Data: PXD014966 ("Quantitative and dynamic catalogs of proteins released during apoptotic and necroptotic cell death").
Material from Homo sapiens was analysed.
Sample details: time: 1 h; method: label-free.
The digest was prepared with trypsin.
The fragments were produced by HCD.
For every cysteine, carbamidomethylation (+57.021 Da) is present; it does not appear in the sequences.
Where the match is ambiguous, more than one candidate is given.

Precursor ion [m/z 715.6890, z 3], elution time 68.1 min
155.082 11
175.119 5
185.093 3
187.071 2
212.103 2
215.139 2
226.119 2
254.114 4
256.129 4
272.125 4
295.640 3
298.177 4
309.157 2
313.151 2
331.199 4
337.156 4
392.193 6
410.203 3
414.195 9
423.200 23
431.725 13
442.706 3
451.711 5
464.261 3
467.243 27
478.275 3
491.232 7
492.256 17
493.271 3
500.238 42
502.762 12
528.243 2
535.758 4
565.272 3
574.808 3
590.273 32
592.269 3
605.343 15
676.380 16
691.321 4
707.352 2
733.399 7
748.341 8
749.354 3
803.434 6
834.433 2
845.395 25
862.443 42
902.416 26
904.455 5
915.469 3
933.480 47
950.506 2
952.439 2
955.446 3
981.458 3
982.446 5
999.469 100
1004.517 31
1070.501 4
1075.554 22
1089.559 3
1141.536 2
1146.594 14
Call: (ac)-AALGHLAGEAAAAPGPGTPCASR (near certain, 99%)
PTMs: acetylation on the N-terminus | Precursor error: +0.9 ppm | Share of listed intensity explained: 92% | Protein match: UPF0488 protein C8orf33 (C8orf33, Q9H7E9)
Ion assignments:
155.082 11 PG internal
175.119 5 y1
185.093 3 b2
187.071 2 GE internal
212.103 2 GPG internal
215.139 2 ?
226.119 2 APG internal
254.114 4 EAA-H2O internal
256.129 4 PGT internal
272.125 4 EAA internal
295.640 3 y5++
298.177 4 b3
309.157 2 PGPG internal
313.151 2 GPGT internal
331.199 4 ?
337.156 4 y6-H2O++
392.193 6 ?
410.203 3 PGPGT internal
414.195 9 y8-H2O++
423.200 23 y8++
431.725 13 b9++
442.706 3 y9-H2O++
451.711 5 y9++
464.261 3 a5
467.243 27 b10++
478.275 3 ?
491.232 7 y10-H2O++
492.256 17 b5
493.271 3 ?
500.238 42 y10++
502.762 12 b11++
528.243 2 ?
535.758 4 y11++
565.272 3 ?
574.808 3 ?
590.273 32 y5
592.269 3 ?
605.343 15 b6
676.380 16 b7
691.321 4 y6
707.352 2 ?
733.399 7 b8
748.341 8 y7
749.354 3 ?
803.434 6 ?
834.433 2 ?
845.395 25 y8
862.443 42 b9
902.416 26 y9
904.455 5 ?
915.469 3 b10-H2O
933.480 47 b10
950.506 2 ?
952.439 2 ?
955.446 3 ?
981.458 3 y10-H2O
982.446 5 y10-NH3
999.469 100 y10
1004.517 31 b11
1070.501 4 y11
1075.554 22 b12
1089.559 3 ?
1141.536 2 y12
1146.594 14 b13